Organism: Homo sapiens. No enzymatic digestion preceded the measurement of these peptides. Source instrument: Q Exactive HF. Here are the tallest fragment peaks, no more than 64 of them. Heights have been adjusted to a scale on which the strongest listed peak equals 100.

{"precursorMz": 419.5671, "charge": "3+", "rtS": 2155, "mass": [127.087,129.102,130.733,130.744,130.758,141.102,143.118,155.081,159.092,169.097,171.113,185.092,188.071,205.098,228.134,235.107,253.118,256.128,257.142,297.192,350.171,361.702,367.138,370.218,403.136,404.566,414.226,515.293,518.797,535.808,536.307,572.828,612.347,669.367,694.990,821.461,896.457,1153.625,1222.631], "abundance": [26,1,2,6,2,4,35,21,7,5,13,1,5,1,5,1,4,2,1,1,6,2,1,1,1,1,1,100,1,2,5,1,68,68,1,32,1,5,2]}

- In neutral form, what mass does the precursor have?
  First m/z − 1.00728, then × 3: 1255.679 Da.

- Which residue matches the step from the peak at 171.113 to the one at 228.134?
  The gap is 57.021, which matches glycine (G), residue mass 57.021.

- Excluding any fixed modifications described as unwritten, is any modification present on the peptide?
  No modifications to list.

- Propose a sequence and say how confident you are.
  AVGVREGRVQW
Match confidence: probable

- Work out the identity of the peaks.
  143.118 a2, 159.092 Imm-W, 171.113 b2, 205.098 y1, 228.134 b3, 612.347 b6, 669.367 b7

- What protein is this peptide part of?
  Protein dispatched homolog 3 (DISP3, Q9P2K9), residues 1108 to 1118.

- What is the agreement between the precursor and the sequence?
  From the calculated m/z, 419.5668, an error of +0.7 ppm follows.

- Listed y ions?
  y1.

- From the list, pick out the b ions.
  b2, b3, b6 and b7.